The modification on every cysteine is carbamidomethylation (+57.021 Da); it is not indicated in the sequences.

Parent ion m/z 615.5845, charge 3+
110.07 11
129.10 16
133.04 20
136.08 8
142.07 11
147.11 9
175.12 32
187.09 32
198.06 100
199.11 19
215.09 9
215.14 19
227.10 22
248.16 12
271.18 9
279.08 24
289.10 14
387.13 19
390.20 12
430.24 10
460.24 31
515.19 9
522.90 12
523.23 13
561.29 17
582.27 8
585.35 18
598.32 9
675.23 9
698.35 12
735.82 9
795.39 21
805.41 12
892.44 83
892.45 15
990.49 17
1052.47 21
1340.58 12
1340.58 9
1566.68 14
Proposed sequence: MM[Oxidation]PECQCPPHMTGPR
Confidence: 0.55
Runners-up: M[Oxidation]MPECQCPPHMTGPR [0.45]
Protein match: Prolow-density lipoprotein receptor-related protein 1 (LRP1, Q07954)
Peak identities (top candidate):
- y1, 175.12
- y4, 430.24
- y5, 561.29
- y6, 698.35
- y7, 795.39
- y8, 892.44
- y9, 1052.47
- y11, 1340.58
- y13, 1566.68
- y13+++, 522.90
- b2, 279.08
- y10-NH3++, 582.27
- b2-CH4SO, 215.09
- int PEC, 387.13
- int PECQ, 515.19
- int PECQC, 675.23
- H immonium, 110.07
- C(cam) immonium, 133.04
- y13+++ iso1, 523.23

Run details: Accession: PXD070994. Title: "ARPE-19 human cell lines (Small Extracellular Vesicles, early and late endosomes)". Sample: Homo sapiens. Recorded for this sample: strain: ARPE-19; material: late endosomes; genotype: wild type. The protein sample was treated with trypsin for digestion. The instrument used was Q Exactive HF.